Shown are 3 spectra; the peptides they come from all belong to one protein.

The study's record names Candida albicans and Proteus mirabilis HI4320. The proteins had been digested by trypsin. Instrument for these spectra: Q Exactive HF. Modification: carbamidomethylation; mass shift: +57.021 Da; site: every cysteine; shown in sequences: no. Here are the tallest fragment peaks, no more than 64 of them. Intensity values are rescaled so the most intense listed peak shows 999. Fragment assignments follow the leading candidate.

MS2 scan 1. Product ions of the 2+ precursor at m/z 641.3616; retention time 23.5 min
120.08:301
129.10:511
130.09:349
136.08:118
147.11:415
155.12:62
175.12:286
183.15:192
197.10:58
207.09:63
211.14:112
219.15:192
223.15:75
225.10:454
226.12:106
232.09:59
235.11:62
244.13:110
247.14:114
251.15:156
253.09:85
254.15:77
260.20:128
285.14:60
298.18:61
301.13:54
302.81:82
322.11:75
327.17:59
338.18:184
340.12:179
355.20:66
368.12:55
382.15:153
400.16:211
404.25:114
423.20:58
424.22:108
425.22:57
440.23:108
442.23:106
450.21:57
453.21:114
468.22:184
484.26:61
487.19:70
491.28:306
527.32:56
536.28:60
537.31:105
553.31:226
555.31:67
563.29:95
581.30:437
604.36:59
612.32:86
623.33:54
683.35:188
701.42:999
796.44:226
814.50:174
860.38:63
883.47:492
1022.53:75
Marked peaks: y1 +K 147.11, y2 +I 260.20, y4 +GS 404.25, y5 +S 491.28, y6 +I 604.36, y7 +P 701.42, y8 +L 814.50, b2 +KD 244.13, b4 +SH 468.22, b5 +L 581.30, b10 1022.53, y1-18 129.10, y1-17 130.09, b2-18 226.12, b4-18 450.21, b5-18 563.29, a4 440.23, a5 553.31, SGS internal 232.09, PIS internal 298.18, DSH-18 internal 322.11, SHL internal 338.18, DSH internal 340.12, PISG internal 355.20, PISGS internal 442.23, DSHL internal 453.21, PISGSI internal 555.31
Likeliest peptide: KDSHLPISGSIK
Est. probability: 99%
Likely also present: DFHSLAQTAHR (2+, m/z 641.82): y1 175.12, b3 400.16, y4 484.26, b4 487.19, y5 612.32, y6 683.35, y7 796.44, y8 883.47

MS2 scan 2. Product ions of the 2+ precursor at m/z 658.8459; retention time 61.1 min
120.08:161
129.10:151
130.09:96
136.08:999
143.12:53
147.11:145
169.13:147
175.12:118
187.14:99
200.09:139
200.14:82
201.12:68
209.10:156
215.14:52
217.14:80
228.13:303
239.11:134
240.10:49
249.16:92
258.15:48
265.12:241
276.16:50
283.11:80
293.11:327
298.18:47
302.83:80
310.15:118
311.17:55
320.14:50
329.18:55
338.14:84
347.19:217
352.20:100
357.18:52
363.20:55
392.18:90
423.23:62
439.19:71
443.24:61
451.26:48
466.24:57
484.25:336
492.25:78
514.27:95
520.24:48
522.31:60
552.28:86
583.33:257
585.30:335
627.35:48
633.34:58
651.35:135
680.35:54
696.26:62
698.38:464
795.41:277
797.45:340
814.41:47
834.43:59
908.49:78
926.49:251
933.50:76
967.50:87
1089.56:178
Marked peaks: y1 +K 147.11, y2 +E 276.16, y3 +A 347.19, y4 +H 484.25, y5 +T 585.30, y6 +L 698.38, y7 +V 797.45, y8 +E 926.49, y9 +Y 1089.56, b3 +GGI 228.13, b5 +YE 520.24, y1-18 129.10, y1-17 130.09, y2-18 258.15, y3-18 329.18, y4-18 466.24, y8-18 908.49, a3 200.14, a5 492.25, LT-28 internal 187.14, HA internal 209.10, LT internal 215.14, TH internal 239.11, YE-28 internal 265.12, YE internal 293.11, THA internal 310.15, HAE-18 internal 320.14, HAE internal 338.14, LTH internal 352.20, YEV internal 392.18, LTHA internal 423.23, VLTH internal 451.26, imm Y 136.08
Likeliest peptide: GGIYEVLTHAEK
Est. probability: 99%

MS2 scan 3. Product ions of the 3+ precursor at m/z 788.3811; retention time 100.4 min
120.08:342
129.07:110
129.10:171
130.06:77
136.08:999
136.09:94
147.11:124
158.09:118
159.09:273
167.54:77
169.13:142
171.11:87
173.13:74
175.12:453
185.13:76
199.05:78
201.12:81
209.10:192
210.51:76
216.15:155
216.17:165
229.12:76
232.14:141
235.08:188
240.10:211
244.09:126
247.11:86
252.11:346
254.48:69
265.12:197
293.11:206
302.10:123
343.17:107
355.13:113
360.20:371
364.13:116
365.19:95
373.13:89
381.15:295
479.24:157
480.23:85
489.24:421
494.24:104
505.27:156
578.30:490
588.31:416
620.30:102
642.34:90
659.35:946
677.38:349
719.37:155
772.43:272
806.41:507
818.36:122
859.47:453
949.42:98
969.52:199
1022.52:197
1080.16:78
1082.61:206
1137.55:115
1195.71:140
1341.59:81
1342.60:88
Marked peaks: y1 +R 175.12, y2 +G 232.14, y3 +Q 360.20, y4 +E 489.24, y5 +V 588.31, y6 +A 659.35, y7 +I 772.43, y8 +S 859.47, y9 +Y 1022.52, y10 +D 1137.55, b2 +AH 209.10, b4 +GV 365.19, b5 +N 479.24, b6 +V 578.30, b7 +V 677.38, b8 +E 806.41, b12 1341.59, y1-17 158.09, y3-17 343.17, AV internal 171.11, SI-28 internal 173.13, SI internal 201.12, VE internal 229.12, QD internal 244.09, EY-28 internal 265.12, EY internal 293.11, imm Y 136.08, b12+i 1342.60
Likeliest peptide: AHGVNVVEYEQDYSIAVEQGR
Est. probability: 99%

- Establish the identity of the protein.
  D-serine dehydratase (dsdA, B4EUC4, Proteus mirabilis).

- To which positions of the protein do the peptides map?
  KDSHLPISGSIK (109-120), GGIYEVLTHAEK (123-134), AHGVNVVEYEQDYSIAVEQGR (206-226).

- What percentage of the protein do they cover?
  Of 444 residues, they cover 45 (10%).